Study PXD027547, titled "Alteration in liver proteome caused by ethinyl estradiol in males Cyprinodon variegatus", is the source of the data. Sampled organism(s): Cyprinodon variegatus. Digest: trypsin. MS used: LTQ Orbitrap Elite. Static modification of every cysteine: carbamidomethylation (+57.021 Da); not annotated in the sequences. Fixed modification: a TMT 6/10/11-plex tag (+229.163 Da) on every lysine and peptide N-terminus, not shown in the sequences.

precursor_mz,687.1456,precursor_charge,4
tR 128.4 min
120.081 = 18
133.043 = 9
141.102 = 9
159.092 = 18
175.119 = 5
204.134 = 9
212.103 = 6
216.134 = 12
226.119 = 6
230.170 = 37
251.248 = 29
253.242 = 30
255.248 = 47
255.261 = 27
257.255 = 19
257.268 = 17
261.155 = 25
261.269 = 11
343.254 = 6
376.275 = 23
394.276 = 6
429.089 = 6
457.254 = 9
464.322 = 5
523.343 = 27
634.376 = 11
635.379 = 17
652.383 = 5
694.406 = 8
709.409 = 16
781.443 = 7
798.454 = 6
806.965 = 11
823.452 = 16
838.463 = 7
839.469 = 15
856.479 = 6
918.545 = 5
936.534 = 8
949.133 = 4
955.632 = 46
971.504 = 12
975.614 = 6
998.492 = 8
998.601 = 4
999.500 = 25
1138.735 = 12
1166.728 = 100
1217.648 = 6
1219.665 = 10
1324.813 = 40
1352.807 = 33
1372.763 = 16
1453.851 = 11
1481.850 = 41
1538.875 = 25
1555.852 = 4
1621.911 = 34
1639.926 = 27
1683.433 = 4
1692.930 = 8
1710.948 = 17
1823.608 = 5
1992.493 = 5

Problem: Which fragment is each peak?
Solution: 376.275 is y1 +K, 523.343 is y2 +F, 652.383 is y3 +E, 709.409 is y4 +G, 823.452 is y5 +N, 936.534 is y6 +I, 343.254 is b1 +I, 394.276 is b3^2+ +SK, 955.632 is b5 +PA, 1166.728 is b7 +PN, 1352.807 is b8 +W, 1481.850 is b9 +E, 1538.875 is b10 +G, 1639.926 is b11 +T, 1710.948 is b12 +A, 634.376 is y3-H2O, 971.504 is y16-NH3^2+, 1621.911 is b11-H2O, 1692.930 is b12-H2O, 1138.735 is a7, 1324.813 is a8, 1453.851 is a9, 212.103 is int(PN), 120.081 is imm. F, 159.092 is imm. W, 230.170 is tag ion

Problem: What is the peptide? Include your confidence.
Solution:
- ISKPAPNWEGTAVINGEFK	99%

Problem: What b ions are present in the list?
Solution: b1, b3, b5, b7, b8, b9, b10, b11 and b12.

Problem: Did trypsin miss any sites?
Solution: Count: 0.

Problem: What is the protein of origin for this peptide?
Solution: thioredoxin-dependent peroxiredoxin (A0A3Q2D9G5), residues 70 to 88.

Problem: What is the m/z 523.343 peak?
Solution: Peak at m/z 523.343, assigned y2: the last 2 residues (FK), charge 1+.